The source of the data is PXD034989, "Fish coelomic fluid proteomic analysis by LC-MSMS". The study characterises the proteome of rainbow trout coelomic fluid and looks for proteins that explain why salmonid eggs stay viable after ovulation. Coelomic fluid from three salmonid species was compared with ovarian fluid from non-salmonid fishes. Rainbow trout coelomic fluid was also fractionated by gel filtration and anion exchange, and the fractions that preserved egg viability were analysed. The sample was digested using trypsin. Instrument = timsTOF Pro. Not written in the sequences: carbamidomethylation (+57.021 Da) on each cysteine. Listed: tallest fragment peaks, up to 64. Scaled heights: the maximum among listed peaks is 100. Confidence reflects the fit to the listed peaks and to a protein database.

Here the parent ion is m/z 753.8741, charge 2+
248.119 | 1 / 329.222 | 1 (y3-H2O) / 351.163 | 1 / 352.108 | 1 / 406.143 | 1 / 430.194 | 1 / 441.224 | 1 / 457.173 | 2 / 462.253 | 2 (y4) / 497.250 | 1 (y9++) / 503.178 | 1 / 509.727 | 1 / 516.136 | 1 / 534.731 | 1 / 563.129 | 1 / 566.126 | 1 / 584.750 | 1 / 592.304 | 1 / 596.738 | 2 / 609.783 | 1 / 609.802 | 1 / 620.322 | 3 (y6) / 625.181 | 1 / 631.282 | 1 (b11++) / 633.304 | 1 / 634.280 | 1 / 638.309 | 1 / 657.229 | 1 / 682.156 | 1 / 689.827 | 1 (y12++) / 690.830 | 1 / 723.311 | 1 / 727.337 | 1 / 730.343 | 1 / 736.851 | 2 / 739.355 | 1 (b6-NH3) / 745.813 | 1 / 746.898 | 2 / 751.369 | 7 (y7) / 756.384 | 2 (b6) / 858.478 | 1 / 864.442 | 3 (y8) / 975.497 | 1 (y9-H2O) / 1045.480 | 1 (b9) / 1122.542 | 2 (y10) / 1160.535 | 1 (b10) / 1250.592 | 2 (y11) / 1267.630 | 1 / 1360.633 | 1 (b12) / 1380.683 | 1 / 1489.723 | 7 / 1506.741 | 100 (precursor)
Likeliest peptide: KQQEELMSADTVK [0.99]
PTMs: none
Chemical formula: C62H107N17O24S
Mass error: -3.9 ppm
Explained intensity: 72%
Bonds covered: 11 of 12
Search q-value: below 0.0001
Observed mass: 1505.734 Da
Residues whose order the peaks leave open: S8-A9